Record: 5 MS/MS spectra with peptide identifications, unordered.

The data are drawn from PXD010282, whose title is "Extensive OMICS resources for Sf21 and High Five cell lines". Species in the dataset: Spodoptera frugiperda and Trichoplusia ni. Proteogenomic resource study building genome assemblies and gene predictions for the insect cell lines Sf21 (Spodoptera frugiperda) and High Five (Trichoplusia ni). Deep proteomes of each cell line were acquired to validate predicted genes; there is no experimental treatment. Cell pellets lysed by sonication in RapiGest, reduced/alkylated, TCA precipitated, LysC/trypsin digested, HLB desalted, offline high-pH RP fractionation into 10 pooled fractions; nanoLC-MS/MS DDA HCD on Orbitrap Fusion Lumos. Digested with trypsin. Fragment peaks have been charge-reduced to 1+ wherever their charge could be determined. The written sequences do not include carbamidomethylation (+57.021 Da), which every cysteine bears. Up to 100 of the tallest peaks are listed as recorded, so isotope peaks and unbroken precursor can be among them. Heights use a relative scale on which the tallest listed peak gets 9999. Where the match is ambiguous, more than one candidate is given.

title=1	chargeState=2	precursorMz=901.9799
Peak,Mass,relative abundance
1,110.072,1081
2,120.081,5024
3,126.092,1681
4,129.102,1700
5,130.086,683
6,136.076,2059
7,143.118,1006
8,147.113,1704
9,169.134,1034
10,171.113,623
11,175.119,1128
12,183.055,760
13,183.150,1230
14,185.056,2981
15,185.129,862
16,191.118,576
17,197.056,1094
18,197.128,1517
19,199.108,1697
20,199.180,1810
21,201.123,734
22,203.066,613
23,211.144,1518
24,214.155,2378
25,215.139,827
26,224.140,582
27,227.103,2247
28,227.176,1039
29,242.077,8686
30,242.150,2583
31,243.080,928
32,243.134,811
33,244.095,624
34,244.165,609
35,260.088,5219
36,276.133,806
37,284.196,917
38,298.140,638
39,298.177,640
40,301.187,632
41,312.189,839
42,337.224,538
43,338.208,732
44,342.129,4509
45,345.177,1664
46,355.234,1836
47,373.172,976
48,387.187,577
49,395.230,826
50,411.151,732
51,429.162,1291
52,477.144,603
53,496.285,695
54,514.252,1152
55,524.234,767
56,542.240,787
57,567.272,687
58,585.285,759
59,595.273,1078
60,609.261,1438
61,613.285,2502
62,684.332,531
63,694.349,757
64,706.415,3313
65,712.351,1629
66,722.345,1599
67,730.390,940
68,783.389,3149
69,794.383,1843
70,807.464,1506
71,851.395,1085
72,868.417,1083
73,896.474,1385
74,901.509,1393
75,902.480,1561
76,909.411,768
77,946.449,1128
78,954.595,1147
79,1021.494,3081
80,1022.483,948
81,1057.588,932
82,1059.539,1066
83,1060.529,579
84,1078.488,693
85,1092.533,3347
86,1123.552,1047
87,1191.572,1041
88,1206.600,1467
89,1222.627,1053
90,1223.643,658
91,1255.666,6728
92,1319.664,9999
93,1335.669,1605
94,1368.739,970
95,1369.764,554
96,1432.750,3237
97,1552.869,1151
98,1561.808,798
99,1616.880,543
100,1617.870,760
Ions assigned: 147.113 -> y1; 244.165 -> y2; 301.187 -> y3; 946.449 -> y9; 1059.539 -> y10; 1206.600 -> y11; 1561.808 -> y14; 242.150 -> b2; 355.234 -> b3; 129.102 -> y1-H2O; 130.086 -> y1-NH3; 224.140 -> b2-H2O; 337.224 -> b3-H2O; 338.208 -> b3-NH3; 214.155 -> a2; 120.081 -> imm. F
Matches:
- QILLEFLDNSSELGPK, probability 90%
Calculated mass: 1801.9462 Da
Cleavages seen: 8 of 15

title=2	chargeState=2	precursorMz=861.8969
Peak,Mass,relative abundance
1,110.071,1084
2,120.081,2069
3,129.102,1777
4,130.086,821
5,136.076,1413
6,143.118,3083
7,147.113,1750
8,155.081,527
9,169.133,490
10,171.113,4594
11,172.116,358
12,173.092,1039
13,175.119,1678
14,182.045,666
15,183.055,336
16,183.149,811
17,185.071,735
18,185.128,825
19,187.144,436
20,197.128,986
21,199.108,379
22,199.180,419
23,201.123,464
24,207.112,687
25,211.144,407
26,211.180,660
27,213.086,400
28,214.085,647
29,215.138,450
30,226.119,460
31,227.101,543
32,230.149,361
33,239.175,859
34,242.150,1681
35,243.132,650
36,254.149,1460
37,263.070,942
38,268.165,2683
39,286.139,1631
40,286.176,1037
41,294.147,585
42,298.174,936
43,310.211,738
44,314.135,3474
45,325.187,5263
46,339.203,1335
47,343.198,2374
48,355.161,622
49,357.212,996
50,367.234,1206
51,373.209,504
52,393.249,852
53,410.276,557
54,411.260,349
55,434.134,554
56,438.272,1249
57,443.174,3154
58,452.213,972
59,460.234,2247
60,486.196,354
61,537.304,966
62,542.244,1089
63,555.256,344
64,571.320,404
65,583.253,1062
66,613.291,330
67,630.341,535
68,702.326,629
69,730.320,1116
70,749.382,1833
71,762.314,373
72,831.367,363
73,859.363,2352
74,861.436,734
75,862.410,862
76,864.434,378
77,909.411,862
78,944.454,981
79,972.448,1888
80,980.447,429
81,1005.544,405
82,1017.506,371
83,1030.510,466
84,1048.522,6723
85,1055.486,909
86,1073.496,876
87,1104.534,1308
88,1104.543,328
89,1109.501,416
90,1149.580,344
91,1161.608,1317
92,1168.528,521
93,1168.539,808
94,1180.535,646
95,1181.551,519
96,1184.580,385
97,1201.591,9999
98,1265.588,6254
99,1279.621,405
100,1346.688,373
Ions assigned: 175.119 -> y1; 460.234 -> y4; 630.341 -> y6; 864.434 -> y8; 1048.522 -> y10; 1161.608 -> y11; 1346.688 -> y13; 263.070 -> b2; 434.134 -> b4; 859.363 -> b8; 1030.510 -> y10-H2O; 831.367 -> a8; 120.081 -> imm. F
Matches:
- DM[Oxidation]NGQLPSSFGLPMGR, probability 99%
Calculated mass: 1721.7865 Da
Cleavages seen: 9 of 15

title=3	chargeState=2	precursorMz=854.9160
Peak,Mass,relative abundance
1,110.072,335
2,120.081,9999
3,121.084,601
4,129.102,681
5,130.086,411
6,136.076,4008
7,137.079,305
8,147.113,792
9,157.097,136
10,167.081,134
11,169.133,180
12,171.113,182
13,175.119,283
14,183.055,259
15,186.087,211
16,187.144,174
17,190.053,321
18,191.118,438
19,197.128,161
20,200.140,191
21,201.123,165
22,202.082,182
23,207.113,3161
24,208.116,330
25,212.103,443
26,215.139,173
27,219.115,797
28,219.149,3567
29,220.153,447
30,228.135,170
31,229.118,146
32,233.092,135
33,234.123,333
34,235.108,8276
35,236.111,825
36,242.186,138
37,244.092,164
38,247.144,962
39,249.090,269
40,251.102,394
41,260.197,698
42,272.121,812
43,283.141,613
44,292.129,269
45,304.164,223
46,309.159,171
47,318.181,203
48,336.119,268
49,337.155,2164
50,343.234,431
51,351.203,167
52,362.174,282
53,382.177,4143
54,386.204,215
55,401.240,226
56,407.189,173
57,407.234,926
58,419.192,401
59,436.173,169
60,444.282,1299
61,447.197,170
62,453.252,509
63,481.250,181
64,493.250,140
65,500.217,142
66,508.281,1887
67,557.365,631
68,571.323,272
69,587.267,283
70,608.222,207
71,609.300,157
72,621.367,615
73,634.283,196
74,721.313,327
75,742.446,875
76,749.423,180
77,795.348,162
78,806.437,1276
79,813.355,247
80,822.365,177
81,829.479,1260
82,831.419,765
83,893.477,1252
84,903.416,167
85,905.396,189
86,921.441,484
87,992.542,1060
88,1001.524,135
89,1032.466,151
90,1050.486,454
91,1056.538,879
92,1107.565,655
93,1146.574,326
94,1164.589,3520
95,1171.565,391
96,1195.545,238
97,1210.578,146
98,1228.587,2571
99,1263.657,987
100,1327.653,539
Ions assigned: 147.113 -> y1; 260.197 -> y2; 407.234 -> y3; 508.281 -> y4; 621.367 -> y5; 749.423 -> y6; 806.437 -> y7; 893.477 -> y8; 1056.538 -> y9; 1171.565 -> y10; 1228.587 -> y11; 1327.653 -> y12; 235.108 -> b2; 382.177 -> b3; 481.250 -> b4; 129.102 -> y1-H2O; 130.086 -> y1-NH3; 242.186 -> y2-H2O; 343.234 -> y3-CH4SO; 444.282 -> y4-CH4SO; 557.365 -> y5-CH4SO; 742.446 -> y7-CH4SO; 829.479 -> y8-CH4SO; 992.542 -> y9-CH4SO; 1107.565 -> y10-CH4SO; 1164.589 -> y11-CH4SO; 1210.578 -> y11-H2O; 1263.657 -> y12-CH4SO; 207.113 -> a2; 453.252 -> a4; 157.097 -> int VG; 186.087 -> int GQ; 187.144 -> int IT-CO; 191.118 -> int AF-CO; 197.128 -> int IT-H2O; 215.139 -> int IT; 219.115 -> int AF; 219.149 -> int FV-CO; 233.092 -> int YS-H2O; 247.144 -> int FV; 249.090 -> int TM[Oxidation]; 251.102 -> int YS; 304.164 -> int FVG; 318.181 -> int AFV; 336.119 -> int GDY; 362.174 -> int ITM[Oxidation]; 386.204 -> int SGQI; 419.192 -> int FVGD; 120.081 -> imm. F; 136.076 -> imm. Y; 121.084 -> imm. F isotope; 137.079 -> imm. Y isotope; 208.116 -> a2 isotope; 220.153 -> int FV-CO isotope; 236.111 -> b2 isotope
Matches:
- YAFVGDYSGQITM[Oxidation]LK, probability 99%
Calculated mass: 1707.8178 Da
Cleavages seen: 13 of 14

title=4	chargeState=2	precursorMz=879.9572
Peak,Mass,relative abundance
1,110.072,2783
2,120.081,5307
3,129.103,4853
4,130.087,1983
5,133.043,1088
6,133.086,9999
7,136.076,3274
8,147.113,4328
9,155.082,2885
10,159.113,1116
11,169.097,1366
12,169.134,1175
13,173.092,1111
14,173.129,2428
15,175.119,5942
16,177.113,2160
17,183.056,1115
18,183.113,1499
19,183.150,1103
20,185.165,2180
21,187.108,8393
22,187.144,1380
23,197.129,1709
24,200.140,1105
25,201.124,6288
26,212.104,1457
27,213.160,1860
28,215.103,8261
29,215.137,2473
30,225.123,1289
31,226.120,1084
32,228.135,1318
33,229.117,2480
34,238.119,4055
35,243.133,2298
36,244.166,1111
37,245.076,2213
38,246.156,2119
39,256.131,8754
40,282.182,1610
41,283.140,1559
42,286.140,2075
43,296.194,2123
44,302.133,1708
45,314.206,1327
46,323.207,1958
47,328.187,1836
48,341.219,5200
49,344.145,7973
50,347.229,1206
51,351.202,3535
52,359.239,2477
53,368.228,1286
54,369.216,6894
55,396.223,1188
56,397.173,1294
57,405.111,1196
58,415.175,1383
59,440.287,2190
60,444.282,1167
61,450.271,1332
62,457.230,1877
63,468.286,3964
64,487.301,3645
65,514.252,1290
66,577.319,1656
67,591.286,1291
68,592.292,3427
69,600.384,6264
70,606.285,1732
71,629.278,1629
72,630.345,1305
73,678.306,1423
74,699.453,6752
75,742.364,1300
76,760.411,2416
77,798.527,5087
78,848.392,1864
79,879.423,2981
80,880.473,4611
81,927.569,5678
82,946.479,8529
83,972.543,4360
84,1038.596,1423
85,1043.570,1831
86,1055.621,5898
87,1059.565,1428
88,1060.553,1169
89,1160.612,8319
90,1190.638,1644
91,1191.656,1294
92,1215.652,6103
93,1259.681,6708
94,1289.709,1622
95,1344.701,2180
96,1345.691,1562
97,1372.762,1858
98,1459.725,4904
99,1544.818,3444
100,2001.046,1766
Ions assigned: 175.119 -> y1; 246.156 -> y2; 359.239 -> y3; 487.301 -> y4; 600.384 -> y5; 699.453 -> y6; 798.527 -> y7; 927.569 -> y8; 1055.621 -> y9; 1215.652 -> y10; 1344.701 -> y11; 1459.725 -> y12; 201.124 -> b2; 1038.596 -> y9-NH3; 183.113 -> b2-H2O; 282.182 -> b3-H2O; 173.129 -> a2; 302.133 -> int SVD; 328.187 -> int EVV; 341.219 -> int VLQ; 344.145 -> int VDE; 405.111 -> int DEC; 440.287 -> int VVLQ; 133.043 -> imm. C(cam)
Matches:
- LSVDECQEVVLQLAR, probability 99%
Calculated mass: 1757.8982 Da
Cleavages seen: 13 of 14

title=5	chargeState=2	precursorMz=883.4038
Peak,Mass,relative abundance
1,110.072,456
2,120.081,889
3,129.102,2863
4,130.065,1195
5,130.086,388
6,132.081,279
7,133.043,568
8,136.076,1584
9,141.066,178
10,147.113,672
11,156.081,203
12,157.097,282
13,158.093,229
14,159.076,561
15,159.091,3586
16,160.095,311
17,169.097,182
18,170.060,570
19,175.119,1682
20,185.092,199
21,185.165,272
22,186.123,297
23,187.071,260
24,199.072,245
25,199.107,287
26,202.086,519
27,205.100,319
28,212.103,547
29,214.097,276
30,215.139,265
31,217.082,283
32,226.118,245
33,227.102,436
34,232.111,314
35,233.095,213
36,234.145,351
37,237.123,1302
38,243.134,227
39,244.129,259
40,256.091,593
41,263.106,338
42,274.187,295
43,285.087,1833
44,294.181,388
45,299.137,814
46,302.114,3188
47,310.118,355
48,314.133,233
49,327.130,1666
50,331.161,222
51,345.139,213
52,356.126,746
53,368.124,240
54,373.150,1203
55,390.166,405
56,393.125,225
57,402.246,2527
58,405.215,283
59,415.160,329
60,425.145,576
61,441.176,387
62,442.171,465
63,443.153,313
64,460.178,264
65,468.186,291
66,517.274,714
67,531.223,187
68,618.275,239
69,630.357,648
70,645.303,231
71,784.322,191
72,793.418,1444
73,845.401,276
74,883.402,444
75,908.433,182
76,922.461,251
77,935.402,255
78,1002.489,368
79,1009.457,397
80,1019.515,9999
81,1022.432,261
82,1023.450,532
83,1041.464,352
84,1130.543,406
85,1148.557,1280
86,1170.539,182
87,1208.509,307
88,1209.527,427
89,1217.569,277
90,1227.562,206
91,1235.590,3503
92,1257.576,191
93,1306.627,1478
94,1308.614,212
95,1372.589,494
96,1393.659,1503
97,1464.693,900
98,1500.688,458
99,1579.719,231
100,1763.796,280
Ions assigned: 175.119 -> y1; 274.187 -> y2; 402.246 -> y3; 517.274 -> y4; 630.357 -> y5; 793.418 -> y6; 922.461 -> y7; 1019.515 -> y8; 1148.557 -> y9; 1235.590 -> y10; 1306.627 -> y11; 1393.659 -> y12; 1464.693 -> y13; 1579.719 -> y14; 302.114 -> b2; 373.150 -> b3; 460.178 -> b4; 531.223 -> b5; 158.093 -> y1-NH3; 1002.489 -> y8-NH3; 1130.543 -> y9-H2O; 1217.569 -> y10-H2O; 645.303 -> y11-NH3++; 442.171 -> b4-H2O; 883.402 -> precursor++; 141.066 -> int AS-H2O; 159.076 -> int AS; 187.071 -> int DA; 199.072 -> int SE-H2O; 199.107 -> int EP-CO; 217.082 -> int SE; 227.102 -> int EP; 314.133 -> int SEP; 345.139 -> int DASA; 390.166 -> int PEY; 618.275 -> int PEYLD; 136.076 -> imm. Y; 159.091 -> imm. W; 160.095 -> imm. W isotope
Matches:
- WDASASEPEYLDQVR, probability 99%
Calculated mass: 1764.7955 Da
Cleavages seen: 14 of 14